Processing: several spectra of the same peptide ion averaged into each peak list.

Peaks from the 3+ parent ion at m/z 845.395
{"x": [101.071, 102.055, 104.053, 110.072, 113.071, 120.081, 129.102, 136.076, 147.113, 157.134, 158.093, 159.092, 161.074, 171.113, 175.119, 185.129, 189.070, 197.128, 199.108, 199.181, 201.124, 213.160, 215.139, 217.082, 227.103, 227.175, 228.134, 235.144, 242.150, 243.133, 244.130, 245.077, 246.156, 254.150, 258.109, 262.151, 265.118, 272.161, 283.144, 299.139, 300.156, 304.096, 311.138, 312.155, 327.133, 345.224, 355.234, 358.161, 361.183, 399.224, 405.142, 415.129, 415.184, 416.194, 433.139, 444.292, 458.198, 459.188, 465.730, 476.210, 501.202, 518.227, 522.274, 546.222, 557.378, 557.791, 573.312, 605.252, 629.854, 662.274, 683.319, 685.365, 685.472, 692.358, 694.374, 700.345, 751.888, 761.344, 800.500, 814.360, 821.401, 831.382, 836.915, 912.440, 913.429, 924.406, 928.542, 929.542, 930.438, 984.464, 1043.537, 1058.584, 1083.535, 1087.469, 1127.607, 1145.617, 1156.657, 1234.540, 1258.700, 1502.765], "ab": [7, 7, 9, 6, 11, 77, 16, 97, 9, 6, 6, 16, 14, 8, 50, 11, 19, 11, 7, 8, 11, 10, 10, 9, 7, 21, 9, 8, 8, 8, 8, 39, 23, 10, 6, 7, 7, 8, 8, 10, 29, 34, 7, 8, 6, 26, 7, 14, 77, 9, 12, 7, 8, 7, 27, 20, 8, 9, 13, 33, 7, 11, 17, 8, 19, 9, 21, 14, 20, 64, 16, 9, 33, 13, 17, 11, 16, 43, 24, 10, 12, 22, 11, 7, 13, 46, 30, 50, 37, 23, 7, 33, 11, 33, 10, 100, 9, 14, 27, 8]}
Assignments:
  175.119 y1
  361.183 y3
  476.210 y4
  605.252 y5
  662.274 y6
  761.344 y7
  924.406 y8
  1087.469 y9
  1234.540 y10
  242.150 b2
  355.234 b3
  700.345 b6
  831.382 b7
  1043.537 b9
  158.093 y1-NH3
  458.198 y4-H2O
  459.188 y4-NH3
  683.319 b6-NH3
  814.360 b7-NH3
  912.440 b8-H2O
  913.429 b8-NH3
  101.071 a1
  258.109 int. ADA
  300.156 int. LAD
  399.224 int. VLAD
  416.194 int. QGMV
  102.055 imm(E)
  104.053 imm(M)
  120.081 imm(F)
  136.076 imm(Y)
Shortlist:
- QLLC[+57.0215]QGMVLADAFYYVGEN[+0.9840]GER [99%]
Modified residues: carbamidomethylation on C4 and deamidation on N19 | Molecular formula: C111H168N28O36S2 | Share of listed intensity explained: 40% | Bond coverage: 14 of 21 | Protein match: Leucine--tRNA ligase (leuS, P07813) | Position in protein: 562-583

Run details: Organism: Escherichia coli. Fragmentation mode: HCD.